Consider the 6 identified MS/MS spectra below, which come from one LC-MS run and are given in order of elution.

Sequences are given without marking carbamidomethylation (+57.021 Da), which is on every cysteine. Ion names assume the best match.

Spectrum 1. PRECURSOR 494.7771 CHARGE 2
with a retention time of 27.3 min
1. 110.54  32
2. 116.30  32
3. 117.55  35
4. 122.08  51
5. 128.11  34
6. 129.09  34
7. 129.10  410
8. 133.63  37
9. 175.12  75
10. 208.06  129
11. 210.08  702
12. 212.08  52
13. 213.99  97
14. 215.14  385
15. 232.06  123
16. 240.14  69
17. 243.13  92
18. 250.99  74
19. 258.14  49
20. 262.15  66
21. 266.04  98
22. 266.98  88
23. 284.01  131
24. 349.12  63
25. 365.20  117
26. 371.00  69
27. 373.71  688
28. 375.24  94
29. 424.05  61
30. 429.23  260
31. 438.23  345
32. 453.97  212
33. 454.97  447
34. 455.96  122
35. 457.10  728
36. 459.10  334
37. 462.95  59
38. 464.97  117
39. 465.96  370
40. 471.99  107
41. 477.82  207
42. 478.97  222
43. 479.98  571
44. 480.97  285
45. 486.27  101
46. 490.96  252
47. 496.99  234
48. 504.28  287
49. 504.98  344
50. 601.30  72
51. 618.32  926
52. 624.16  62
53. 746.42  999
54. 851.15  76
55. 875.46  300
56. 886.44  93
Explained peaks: y1 at 175.12, y2 at 262.15, y3 at 375.24, y4 at 504.28, y5 at 618.32, y6 at 746.42, y6++ at 373.71, y7 at 875.46, y7++ at 438.23, b2 at 243.13, y5-NH3 at 601.30, y6-NH3++ at 365.20, y7-H2O++ at 429.23, a2 at 215.14, precursor-NH3++ at 486.27
Possible identities:
1) IEKNELSR | 99%
Formula: C41H73N13O15 | Calculated mass: 987.5349 Da | Bonds covered: 7 of 7 | Protein: Leucine-rich repeat-containing protein 15 (LRRC15, Q8TF66)

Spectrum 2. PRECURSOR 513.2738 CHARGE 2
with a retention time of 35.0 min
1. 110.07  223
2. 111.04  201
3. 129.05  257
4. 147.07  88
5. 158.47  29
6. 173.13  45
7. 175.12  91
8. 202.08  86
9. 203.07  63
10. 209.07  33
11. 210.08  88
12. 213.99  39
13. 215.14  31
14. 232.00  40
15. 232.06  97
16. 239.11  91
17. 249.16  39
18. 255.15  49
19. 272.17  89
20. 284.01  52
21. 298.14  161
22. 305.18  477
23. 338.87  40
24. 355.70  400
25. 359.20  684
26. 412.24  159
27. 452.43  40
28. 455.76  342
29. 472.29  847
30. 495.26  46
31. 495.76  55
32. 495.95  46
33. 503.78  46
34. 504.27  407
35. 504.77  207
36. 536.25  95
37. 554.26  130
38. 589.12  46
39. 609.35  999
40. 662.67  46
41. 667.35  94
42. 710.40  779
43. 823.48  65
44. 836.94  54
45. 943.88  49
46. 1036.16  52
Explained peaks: y1 at 175.12, y2 at 272.17, y3 at 359.20, y4 at 472.29, y5 at 609.35, y5++ at 305.18, y6 at 710.40, y6++ at 355.70, y7 at 823.48, y7++ at 412.24, y8++ at 455.76, b2 at 203.07, b5 at 554.26, b6 at 667.35, y2-NH3 at 255.15, b3-H2O at 298.14, b5-H2O at 536.25, precursor-H2O++ at 504.27, precursor-NH3++ at 504.77, int(LT) at 215.14, int(TH) at 239.11, H immonium at 110.07
Possible identities:
1) N(deam)SLTHISPR | 99%
Formula: C43H72N14O15 | Calculated mass: 1024.5302 Da | Bonds covered: 8 of 8 | Protein: Leucine-rich repeat-containing protein 15 (LRRC15, Q8TF66)

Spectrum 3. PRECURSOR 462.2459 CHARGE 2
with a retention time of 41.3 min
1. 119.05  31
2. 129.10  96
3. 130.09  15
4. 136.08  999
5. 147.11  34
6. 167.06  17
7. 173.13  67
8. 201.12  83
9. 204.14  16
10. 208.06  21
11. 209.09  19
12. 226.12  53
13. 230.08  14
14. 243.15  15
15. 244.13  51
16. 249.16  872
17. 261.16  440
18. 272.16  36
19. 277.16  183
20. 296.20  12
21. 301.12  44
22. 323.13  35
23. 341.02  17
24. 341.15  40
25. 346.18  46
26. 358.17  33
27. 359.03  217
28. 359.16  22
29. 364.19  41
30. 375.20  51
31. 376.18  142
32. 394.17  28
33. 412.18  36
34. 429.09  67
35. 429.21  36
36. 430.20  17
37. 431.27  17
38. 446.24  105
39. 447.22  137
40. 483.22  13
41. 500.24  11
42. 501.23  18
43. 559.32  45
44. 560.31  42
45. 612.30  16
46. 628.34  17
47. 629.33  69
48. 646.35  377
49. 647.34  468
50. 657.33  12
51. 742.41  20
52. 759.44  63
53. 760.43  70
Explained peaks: y1 at 147.11, y2 at 261.16, y3 at 376.18, y4 at 447.22, y5 at 560.31, y6 at 647.34, y7 at 760.43, b2 at 277.16, b3 at 364.19, y1-H2O at 129.10, y1-NH3 at 130.09, y2-H2O at 243.15, y2-NH3 at 244.13, y3-H2O at 358.17, y3-NH3 at 359.16, y4-H2O at 429.21, y4-NH3 at 430.20, y6-H2O at 629.33, y7-H2O at 742.41, b3-H2O at 346.18, a2 at 249.16, int(LS-CO) at 173.13, int(LS) at 201.12, int(N(deam)N) at 230.08, int(SLA) at 272.16, int(AN(deam)N) at 301.12, Y immonium at 136.08
Possible identities:
1) YLSLAN(deam)NK | 99%
Formula: C41H66N10O14 | Calculated mass: 922.4760 Da | Bonds covered: 7 of 7 | Protein: Leucine-rich repeat-containing protein 15 (LRRC15, Q8TF66)

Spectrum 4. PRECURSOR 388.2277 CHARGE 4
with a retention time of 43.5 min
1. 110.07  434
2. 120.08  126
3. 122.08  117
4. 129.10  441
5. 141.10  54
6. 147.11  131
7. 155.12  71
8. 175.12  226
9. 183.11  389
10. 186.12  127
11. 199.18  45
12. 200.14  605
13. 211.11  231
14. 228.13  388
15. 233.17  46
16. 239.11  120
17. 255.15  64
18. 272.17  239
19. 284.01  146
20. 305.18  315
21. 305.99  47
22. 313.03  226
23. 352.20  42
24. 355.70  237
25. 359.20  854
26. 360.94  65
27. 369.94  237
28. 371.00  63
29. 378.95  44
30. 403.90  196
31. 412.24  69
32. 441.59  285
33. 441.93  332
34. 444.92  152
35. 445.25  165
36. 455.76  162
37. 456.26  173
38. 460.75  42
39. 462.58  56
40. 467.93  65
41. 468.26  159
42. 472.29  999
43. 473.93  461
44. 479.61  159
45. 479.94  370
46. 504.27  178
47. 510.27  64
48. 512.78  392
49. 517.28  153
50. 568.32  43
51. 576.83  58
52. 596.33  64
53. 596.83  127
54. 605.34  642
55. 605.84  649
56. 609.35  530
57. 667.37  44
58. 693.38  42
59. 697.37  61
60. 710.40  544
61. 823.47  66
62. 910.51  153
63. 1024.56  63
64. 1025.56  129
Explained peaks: y1 at 175.12, y2 at 272.17, y3 at 359.20, y4 at 472.29, y5 at 609.35, y5++ at 305.18, y6 at 710.40, y6++ at 355.70, y7++ at 412.24, y8 at 910.51, y8++ at 455.76, y9 at 1024.56, y9++ at 512.78, y10++ at 576.83, y11++ at 605.34, y11+++ at 403.90, y12+++ at 441.59, y13+++ at 479.61, b2 at 228.13, y2-NH3 at 255.15, y6-NH3 at 693.38, y9-NH3++ at 504.27, y11-H2O++ at 596.33, y11-NH3++ at 596.83, b2-NH3 at 211.11, a2 at 200.14, int(GK) at 186.12, int(TH) at 239.11, int(LTH) at 352.20, H immonium at 110.07, y12+++ iso1 at 441.93, y8++ iso1 at 456.26, y11++ iso1 at 605.84
Possible identities:
1) LNLGKNSLTHISPR | 99%
Formula: C67H116N22O20 | Calculated mass: 1548.8736 Da | Bonds covered: 13 of 13 | Protein: Leucine-rich repeat-containing protein 15 (LRRC15, Q8TF66)

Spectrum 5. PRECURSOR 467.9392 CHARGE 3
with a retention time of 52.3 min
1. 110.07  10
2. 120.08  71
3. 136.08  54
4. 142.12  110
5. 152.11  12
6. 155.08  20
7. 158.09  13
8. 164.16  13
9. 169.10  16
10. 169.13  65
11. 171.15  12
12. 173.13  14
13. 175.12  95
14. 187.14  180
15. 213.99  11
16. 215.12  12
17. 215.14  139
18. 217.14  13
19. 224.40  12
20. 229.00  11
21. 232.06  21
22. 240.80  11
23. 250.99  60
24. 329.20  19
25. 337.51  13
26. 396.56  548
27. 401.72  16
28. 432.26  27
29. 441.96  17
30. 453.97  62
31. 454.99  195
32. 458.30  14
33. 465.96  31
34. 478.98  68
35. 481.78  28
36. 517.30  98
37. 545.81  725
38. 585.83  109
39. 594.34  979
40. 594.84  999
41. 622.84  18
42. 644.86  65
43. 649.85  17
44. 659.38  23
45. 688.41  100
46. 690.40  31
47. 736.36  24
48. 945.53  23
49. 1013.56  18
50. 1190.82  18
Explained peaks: y1 at 175.12, y4 at 432.26, y6 at 659.38, y8++ at 481.78, y9++ at 517.30, y10++ at 545.81, y11++ at 594.34, y11+++ at 396.56, y12++ at 644.86, b2 at 215.14, y1-NH3 at 158.09, y8-NH3 at 945.53, y11-NH3++ at 585.83, a2 at 187.14, int(PG) at 155.08, F immonium at 120.08, y11++ iso1 at 594.84
Possible identities:
1) ITPGAFRNLGSLR | 99%
Formula: C62H104N20O17 | Calculated mass: 1400.7888 Da | Bonds covered: 8 of 12 | Protein: Leucine-rich repeat-containing protein 15 (LRRC15, Q8TF66)

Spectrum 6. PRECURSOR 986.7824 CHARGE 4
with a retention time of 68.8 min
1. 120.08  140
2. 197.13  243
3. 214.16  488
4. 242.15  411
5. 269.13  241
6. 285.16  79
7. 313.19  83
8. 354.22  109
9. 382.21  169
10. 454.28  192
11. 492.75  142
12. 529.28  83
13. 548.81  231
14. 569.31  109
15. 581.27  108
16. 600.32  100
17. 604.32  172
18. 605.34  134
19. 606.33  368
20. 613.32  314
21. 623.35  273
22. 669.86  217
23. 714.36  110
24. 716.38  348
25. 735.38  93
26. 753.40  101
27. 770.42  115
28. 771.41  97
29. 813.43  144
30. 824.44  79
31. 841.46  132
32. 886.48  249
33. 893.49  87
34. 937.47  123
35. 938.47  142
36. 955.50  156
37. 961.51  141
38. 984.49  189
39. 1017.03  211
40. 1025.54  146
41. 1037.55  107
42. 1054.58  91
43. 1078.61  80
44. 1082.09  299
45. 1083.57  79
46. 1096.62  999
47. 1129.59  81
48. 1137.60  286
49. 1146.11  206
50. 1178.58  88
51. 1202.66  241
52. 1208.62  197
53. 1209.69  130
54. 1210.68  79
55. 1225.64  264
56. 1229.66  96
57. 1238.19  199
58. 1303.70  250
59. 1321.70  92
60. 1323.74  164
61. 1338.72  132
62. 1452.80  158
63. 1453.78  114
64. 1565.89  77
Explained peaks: y4 at 454.28, y5 at 569.31, y5++ at 285.16, y6 at 716.38, y8 at 886.48, y10 at 1096.62, y10++ at 548.81, y11 at 1209.69, y12 at 1323.74, y13 at 1452.80, y14 at 1565.89, y17++ at 961.51, y18++ at 1025.54, y19++ at 1082.09, y20++ at 1146.11, y21++ at 1202.66, y22++ at 1238.19, y23++ at 1303.70, b2 at 242.15, b6 at 623.35, b7 at 770.42, b8 at 841.46, b9 at 955.50, b10 at 1054.58, b12 at 1225.64, b13 at 1338.72, y10-H2O at 1078.61, y18-NH3++ at 1017.03, y20-NH3++ at 1137.60, y22-NH3++ at 1229.66, b6-H2O at 605.34, b6-NH3 at 606.33, b7-NH3 at 753.40, b8-NH3 at 824.44, b9-NH3 at 938.47, b10-NH3 at 1037.55, b12-NH3 at 1208.62, b13-NH3 at 1321.70, a2 at 214.16, int(PGN) at 269.13, int(AIQ) at 313.19, int(LPGN) at 382.21, int(PGNIF) at 529.28, int(PGNIFA) at 600.32, F immonium at 120.08
Possible identities:
1) QLPGNIFANVNGLMAIQLQNNQLENLPLGIFDHLGK | 99%
Formula: C177H283N49O51S | Calculated mass: 3943.0778 Da | Bonds covered: 23 of 35 | Protein: Leucine-rich repeat-containing protein 15 (LRRC15, Q8TF66)

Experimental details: Organism: Homo sapiens. Digestion of the proteins employed trypsin. The fragmentation method was HCD.